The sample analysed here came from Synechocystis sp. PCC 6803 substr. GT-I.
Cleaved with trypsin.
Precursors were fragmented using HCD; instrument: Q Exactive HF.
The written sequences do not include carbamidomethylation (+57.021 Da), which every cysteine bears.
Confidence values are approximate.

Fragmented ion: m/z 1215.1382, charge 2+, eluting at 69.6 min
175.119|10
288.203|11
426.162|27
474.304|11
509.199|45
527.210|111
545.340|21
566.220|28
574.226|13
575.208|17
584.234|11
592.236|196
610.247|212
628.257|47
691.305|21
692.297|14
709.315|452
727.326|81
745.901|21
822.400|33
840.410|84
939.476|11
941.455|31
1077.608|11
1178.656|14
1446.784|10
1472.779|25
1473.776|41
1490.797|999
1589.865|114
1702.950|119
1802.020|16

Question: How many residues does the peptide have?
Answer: It contains 23 residues.

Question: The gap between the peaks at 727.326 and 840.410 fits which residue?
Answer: The difference is 113.084, which corresponds to leucine or isoleucine (L/I), residue mass 113.084.

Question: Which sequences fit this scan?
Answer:
#1 [Gln->pyro-Glu]-QAENTTVLVPTNTNFATVASVLR, 0.99

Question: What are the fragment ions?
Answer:
ion	m/z
y1	175.12
y2	288.20
b4	426.16
y4	474.30
b5-H2O	509.20
b5	527.21
y5	545.34
b6-H2O	610.25
b6	628.26
b7-H2O	709.32
b7	727.33
y14²⁺	745.90
b8-H2O	822.40
b8	840.41
b9	939.48
y10	1077.61
y11	1178.66
y14-H2O	1472.78
y14-NH3	1473.78
y14	1490.80
y15	1589.87
y16	1702.95
y17	1802.02

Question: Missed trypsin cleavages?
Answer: Count: 0.

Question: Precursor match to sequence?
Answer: From the calculated m/z, 1215.1372, an error of +0.8 ppm follows.

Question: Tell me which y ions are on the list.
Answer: y1, y2, y4, y5, y10, y11, y14, y15, y16 and y17.

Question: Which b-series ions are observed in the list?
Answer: b4, b5, b6, b7, b8 and b9.